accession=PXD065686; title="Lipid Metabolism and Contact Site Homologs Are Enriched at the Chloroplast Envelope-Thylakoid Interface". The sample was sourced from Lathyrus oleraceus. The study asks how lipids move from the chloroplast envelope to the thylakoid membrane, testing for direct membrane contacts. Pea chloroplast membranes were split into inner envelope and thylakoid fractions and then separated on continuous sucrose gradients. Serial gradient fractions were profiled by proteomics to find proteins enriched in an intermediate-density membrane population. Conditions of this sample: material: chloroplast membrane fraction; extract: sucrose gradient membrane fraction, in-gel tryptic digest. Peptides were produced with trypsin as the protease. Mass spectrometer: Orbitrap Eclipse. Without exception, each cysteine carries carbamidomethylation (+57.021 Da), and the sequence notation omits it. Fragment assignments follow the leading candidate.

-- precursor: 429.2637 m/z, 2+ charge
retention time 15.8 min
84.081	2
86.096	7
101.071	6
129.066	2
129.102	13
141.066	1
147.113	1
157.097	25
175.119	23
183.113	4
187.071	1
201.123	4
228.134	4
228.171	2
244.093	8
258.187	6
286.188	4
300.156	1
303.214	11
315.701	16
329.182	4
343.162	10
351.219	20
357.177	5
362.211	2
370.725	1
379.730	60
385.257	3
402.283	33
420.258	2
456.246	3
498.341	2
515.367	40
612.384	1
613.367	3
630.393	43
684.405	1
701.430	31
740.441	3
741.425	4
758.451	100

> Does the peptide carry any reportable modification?
None.

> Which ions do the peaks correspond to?
175.119 is y1, 303.214 is y2, 402.283 is y3, 515.367 is y4, 258.187 is y4^2, 630.393 is y5, 315.701 is y5^2, 701.430 is y6, 351.219 is y6^2, 758.451 is y7, 379.730 is y7^2, 157.097 is b2, 228.134 is b3, 343.162 is b4, 456.246 is b5, 286.188 is y2-NH3, 385.257 is y3-NH3, 498.341 is y4-NH3, 612.384 is y5-H2O, 613.367 is y5-NH3, 684.405 is y6-NH3, 740.441 is y7-H2O, 741.425 is y7-NH3, 370.725 is y7-H2O^2, 129.102 is a2, 420.258 is prec-H2O^2, 101.071 is int(GA-CO), 129.066 is int(GA), 187.071 is int(AD), 228.171 is int(VK), 244.093 is int(GAD), 300.156 is int(ADI), 357.177 is int(GADI), 84.081 is imm K-NH3, 86.096 is imm L/I

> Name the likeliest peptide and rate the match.
VGADIVKR (secure)

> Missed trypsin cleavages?
Yes, 1; the enzyme did not cut after K7.

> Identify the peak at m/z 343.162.
The signal at m/z 343.162 is annotated b4: the first 4 residues (VGAD), charge 1+.